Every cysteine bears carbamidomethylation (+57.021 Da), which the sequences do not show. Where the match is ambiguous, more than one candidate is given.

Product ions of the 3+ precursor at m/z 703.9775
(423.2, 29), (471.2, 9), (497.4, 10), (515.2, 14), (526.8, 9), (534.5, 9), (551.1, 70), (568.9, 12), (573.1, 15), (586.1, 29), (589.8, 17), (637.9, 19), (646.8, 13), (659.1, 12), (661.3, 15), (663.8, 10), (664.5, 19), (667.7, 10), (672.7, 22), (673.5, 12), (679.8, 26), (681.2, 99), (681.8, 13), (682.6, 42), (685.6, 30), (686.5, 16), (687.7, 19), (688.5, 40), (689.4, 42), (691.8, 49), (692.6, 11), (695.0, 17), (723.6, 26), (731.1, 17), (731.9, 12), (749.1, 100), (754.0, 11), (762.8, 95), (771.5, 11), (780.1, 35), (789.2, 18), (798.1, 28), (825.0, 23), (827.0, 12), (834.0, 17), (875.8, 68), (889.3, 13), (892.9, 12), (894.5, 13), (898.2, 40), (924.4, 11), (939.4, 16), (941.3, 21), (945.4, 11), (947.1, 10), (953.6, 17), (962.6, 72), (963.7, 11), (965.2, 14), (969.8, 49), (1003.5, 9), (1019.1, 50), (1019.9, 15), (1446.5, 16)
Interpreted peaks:
- y_3, 423.2
- y_7²⁺, 471.2
- b_5, 515.2
- y_4, 551.1
- y_9²⁺, 573.1
- b_6, 586.1
- y_10²⁺, 637.9
- y_11²⁺, 681.2
- b_13²⁺, 723.6
- b_7-H2O, 731.1
- b_7, 749.1
- y_12²⁺, 762.8
- b_14²⁺, 780.1
- y_13²⁺, 798.1
- y_14²⁺, 834.0
- y_15²⁺, 898.2
- y_7, 941.3
- y_16²⁺, 962.6
- b_9, 965.2
- b_13, 1446.5
Top candidate: GQEEAAYSEGFNYIQTM[+15.9949]R (prob. 99%)
Modifications: oxidation on M17
Chemical formula: C90H132N24O33S
Calculated monoisotopic mass: 2108.9109 Da
Precursor mass error: -0.1 ppm
Explained intensity: 47%
Cleavages seen: 12 of 17
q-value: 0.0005
Neutral mass: 2108.911 Da

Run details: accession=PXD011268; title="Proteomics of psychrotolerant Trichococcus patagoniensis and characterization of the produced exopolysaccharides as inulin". The origin of the sample is Trichococcus patagoniensis. The sample: strain: DSM 18806T; material: cells; treatment: growth at 30 °C; extract: French press lysate, in-gel tryptic digest; fraction: gel slice d. Digest: trypsin. The instrument was LTQ Orbitrap, and the fragmentation method was CID. The fragment scans are low resolution (about ±0.5 m/z).